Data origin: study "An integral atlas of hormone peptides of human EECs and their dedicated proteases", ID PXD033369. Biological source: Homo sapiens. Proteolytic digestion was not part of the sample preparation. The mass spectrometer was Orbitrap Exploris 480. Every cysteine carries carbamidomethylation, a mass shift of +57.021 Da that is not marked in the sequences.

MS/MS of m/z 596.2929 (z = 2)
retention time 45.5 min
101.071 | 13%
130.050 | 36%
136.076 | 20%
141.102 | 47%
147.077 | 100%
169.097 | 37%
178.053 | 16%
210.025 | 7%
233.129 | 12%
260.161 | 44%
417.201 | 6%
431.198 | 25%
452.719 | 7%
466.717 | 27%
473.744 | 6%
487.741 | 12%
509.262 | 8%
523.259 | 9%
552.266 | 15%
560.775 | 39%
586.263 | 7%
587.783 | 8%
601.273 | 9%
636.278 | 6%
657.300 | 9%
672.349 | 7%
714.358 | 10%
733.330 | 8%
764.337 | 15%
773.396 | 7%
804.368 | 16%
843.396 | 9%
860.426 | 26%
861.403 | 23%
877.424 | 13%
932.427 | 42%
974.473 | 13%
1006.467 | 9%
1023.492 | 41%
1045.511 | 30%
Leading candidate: APYSTHFQLQ
Probability: 99%
Modified residues: none
Calculated monoisotopic mass: 1190.5720 Da
Error: -0.7 ppm
From protein: Retinoic acid-induced protein 3 (GPRC5A, Q8NFJ5)
Protein positions: 318-327
Order not fixed by the main ion series: none
Fragment ions: 147.077 (y1) | 141.102 (a2) | 260.161 (y2) | 932.427 (b8) | 1023.492 (y8) | 560.775 (y9^2+) | 169.097 (b2) | 130.050 (y1-17) | 1045.511 (b9) | 466.717 (b8^2+) | 860.426 (y7) | 136.076 (imm. Y) | 804.368 (b7) | 552.266 (y9-17^2+) | 101.071 (imm. Q) | 843.396 (y7-17) | 657.300 (b6) | 1006.467 (y8-17) | 523.259 (b9^2+) | 587.783 (prec-17^2+) | 733.330 (internal PYSTHF) | 672.349 (y5) | 586.263 (internal PYSTH) | 773.396 (y6)